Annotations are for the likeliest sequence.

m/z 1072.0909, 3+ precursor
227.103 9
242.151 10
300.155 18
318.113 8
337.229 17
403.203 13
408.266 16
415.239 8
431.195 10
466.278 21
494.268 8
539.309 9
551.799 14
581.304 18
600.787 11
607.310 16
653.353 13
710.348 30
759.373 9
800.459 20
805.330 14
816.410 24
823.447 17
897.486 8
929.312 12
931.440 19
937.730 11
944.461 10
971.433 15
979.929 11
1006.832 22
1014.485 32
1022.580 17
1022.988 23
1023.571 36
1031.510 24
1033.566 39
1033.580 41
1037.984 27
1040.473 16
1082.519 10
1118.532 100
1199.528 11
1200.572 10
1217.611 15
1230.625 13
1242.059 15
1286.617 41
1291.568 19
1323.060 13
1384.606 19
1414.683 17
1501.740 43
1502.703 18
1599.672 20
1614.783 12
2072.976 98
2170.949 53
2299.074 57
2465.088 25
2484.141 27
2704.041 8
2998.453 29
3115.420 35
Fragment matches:
466.278 → y_3 +KYR
581.304 → y_4 +D
710.348 → y_5 +E
1033.566 → y_8 +PLL
1200.572 → y_9 +S[+79.9663]
600.787 → y_9++
2170.949 → y_18
551.799 → y_9-H3PO4++
971.433 → y_16-NH3++
2072.976 → y_18-H3PO4
2299.074 → y_20-H3PO4
Match: GFNGC[+57.0215]DS[+79.9663]PEPDGEDSLEQS[+79.9663]PLLEDKYR, probability 0.90
Formula: C128H194N34O57P2S
Monoisotopic mass: 3213.2523 Da
Precursor mass error: -0.4 ppm
Matched intensity: 26%
Cleavages seen: 6 of 26
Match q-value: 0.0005
Protein: Myocyte-specific enhancer factor 2D (MEF2D, Q14814)
Position in protein: 92-118
Taxon: Homo sapiens
Residues whose order the peaks leave open: G1-E9, P10-Q18, P20-L22, K25-R27

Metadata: The sample is from Homo sapiens. Proteins were subjected to digestion with trypsin. Run on Q Exactive HF-X. Multiply charged fragments may be listed at their singly charged m/z, since the data were charge-deconvoluted.